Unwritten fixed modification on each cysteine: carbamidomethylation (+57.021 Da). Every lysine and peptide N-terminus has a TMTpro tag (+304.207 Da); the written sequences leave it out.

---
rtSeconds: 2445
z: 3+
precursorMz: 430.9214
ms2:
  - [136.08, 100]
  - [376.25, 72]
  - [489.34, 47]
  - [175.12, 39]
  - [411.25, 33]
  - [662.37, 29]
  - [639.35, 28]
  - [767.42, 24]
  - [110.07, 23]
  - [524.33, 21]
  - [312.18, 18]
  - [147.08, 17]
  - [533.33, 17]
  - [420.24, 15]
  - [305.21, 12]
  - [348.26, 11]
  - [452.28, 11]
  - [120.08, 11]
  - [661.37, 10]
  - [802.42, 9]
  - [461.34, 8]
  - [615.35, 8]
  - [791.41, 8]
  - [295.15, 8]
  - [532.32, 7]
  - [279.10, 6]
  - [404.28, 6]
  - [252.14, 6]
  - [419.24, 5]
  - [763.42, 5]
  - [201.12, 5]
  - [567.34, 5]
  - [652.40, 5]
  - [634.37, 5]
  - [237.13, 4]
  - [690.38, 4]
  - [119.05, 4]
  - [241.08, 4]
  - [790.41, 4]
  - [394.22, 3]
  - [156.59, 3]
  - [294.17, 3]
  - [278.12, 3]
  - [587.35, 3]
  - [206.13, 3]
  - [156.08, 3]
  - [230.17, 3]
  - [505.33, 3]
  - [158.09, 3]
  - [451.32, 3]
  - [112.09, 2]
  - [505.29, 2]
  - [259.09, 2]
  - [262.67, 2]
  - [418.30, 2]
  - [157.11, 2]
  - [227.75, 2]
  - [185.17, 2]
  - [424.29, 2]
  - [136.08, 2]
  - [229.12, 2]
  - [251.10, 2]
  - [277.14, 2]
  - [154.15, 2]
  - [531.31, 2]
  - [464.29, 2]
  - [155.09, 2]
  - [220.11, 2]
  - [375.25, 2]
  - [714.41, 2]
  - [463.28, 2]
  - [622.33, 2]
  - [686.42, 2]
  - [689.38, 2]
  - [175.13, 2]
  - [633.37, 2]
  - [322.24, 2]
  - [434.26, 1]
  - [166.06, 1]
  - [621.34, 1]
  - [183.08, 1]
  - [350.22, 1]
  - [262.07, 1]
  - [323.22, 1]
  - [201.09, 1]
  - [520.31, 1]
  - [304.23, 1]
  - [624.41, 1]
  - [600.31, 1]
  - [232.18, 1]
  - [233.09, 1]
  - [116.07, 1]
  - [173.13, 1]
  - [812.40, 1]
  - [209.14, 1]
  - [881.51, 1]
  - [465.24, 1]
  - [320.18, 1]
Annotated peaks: {"y(1)+": 175.12, "y(2)+": 312.18, "y(2)++": 156.59, "y(3)+": 411.25, "y(3)++": 206.13, "y(4)+": 524.33, "y(4)++": 262.67, "y(5)+": 639.35, "y(5)++": 320.18, "y(6)+": 802.42, "b(1)+": 376.25, "b(2)+": 489.34, "b(3)+": 652.40, "b(4)+": 767.42, "y(1)-H2O+": 157.11, "y(1)-NH3+": 158.09, "y(2)-H2O+": 294.17, "y(2)-NH3+": 295.15, "y(3)-NH3+": 394.22, "y(5)-H2O+": 621.34, "y(5)-NH3+": 622.33, "a(1)+": 348.26, "a(2)+": 461.34, "a(3)+": 624.41, "int(DI-CO)": 201.12, "int(VH-CO)": 209.14, "int(DI)": 229.12, "int(VH)": 237.13, "int(YD-CO)": 251.10, "int(YD)": 279.10, "int(IVH)": 350.22, "int(DIVH)": 465.24, "imm(H)": 110.07, "imm(R-NH3)": 112.09, "imm(Y)": 136.08, "cleaved tag": 305.21}
Peptide: AIYDIVHR, 99%
Molecular formula: C53[13C]7H96N14[15N]2O15 | Calculated mass: 1289.7417 Da | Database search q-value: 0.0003

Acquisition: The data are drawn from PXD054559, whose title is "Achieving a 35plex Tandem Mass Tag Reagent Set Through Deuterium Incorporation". The analysed material came from Homo sapiens. Sample details: material: cells. Proteins were proteolysed with trypsin. Precursor fragmentation: HCD.